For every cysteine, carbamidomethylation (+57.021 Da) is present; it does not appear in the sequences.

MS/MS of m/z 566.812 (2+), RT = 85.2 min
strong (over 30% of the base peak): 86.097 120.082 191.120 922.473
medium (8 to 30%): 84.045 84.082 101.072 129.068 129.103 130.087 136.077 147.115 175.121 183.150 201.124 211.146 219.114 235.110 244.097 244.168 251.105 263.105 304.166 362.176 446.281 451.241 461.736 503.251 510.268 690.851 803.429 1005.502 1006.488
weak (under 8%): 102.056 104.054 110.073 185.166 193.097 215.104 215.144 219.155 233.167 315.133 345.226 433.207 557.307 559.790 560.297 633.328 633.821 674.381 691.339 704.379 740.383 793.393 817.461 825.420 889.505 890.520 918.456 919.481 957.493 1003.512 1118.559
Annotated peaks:
- immonium L/I, 86.097
- immonium M, 104.054
- immonium Y, 136.077
- y1+, 175.121
- a2+, 183.150
- b2+, 211.146
- y3+, 345.226
- y7++, 461.736
- y8++, 510.268
- y6+, 825.420
- y7+, 922.473
Sequence: LPPWMYGLR
Conf.: very strong
Modified residues: none
Elemental formula: C55H81N13O11S
Protein's organism: Homo sapiens
Neutral mass: 1131.609 Da
Termini: one end was not made by the enzyme
Residues the ladder does not order: W4-Y6, G7-L8

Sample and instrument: The sample under study is from Homo sapiens. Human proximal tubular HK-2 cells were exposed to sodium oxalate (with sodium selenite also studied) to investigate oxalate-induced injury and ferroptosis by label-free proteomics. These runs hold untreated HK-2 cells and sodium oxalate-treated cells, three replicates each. Conditions of this sample: strain: HK-2; material: cells; treatment: sodium oxalate. Proteolysis: trypsin. Recorded with HCD fragmentation (instrument: Q Exactive).